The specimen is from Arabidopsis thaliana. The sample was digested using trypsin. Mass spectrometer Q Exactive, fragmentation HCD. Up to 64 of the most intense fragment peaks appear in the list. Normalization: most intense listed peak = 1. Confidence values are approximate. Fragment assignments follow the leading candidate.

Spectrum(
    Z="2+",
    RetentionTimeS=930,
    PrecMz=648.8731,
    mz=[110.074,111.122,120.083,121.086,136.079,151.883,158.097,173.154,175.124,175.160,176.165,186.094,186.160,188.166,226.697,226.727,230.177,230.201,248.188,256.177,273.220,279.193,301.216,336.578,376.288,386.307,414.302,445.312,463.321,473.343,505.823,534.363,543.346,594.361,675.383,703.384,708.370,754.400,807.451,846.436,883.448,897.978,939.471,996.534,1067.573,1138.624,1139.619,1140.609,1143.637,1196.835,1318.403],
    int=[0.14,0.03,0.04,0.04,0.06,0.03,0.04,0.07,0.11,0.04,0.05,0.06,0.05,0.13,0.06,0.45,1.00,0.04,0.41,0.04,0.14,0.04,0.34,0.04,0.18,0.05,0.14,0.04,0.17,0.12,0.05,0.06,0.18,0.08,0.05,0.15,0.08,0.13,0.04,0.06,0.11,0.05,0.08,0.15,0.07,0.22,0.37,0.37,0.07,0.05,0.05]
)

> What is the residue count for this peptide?
7 residues in total.

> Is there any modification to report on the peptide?
Yes. The peptide carries the following: a TMT 6/10/11-plex tag on the N-terminus, carbamidomethylation on C4 and a TMT 6/10/11-plex tag on K7.

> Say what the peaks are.
376.288 is y1 | 463.321 is y2 | 594.361 is y3 | 754.400 is y4 | 883.448 is y5 | 996.534 is y6 | 301.216 is b1 | 414.302 is b2 | 543.346 is b3 | 703.384 is b4 | 445.312 is y2-H2O | 273.220 is a1 | 386.307 is a2 | 675.383 is a4 | 230.177 is whole tag

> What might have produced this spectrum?
(tmt)-ALEC(cam)MSK(tmt) (0.99)

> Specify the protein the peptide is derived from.
Large ribosomal subunit protein mL101 (rPPR4) (At1g60770, O22714), residues 388 to 394 (not unique: other genes encoding it, 4).